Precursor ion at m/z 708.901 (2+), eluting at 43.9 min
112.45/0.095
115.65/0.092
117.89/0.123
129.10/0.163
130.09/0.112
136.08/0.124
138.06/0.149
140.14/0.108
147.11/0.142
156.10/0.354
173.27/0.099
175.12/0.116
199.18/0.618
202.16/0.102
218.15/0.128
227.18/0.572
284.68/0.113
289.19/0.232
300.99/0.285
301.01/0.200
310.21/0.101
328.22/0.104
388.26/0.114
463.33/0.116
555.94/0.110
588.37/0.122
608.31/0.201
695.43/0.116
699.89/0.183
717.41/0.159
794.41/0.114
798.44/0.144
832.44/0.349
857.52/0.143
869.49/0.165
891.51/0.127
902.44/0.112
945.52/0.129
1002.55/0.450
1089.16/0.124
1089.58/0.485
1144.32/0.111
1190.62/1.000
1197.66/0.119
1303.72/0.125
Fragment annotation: y1-H2O (129.10), y1-NH3 (130.09), y1 (147.11), a2 (199.18), y2 (218.15), b2 (227.18), y3 (289.19), b3-H2O (310.21), b3 (328.22), y4 (388.26), y5 (588.37), precursor-H2O²⁺ (699.89), y6 (717.41), y7 (832.44), y8 (945.52), y9 (1002.55), y10 (1089.58), y11 (1190.62), y12 (1303.72)
Best hit: LLTSGLDEK[Lactyl]VAAK
P(correct): 45%
Alternatives: LITSGLDEK[Lactyl]VAAK (prob. 45%)
These differ only by I and L, which have the same mass.

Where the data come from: Sample species: Frankliniella sp. BIOUG14947-G11. Conditions of this sample: material: whole insect; extract: anti-lactyllysine immunoaffinity enrichment. Digestion was done with trypsin. Acquisition: HCD on Q Exactive HF.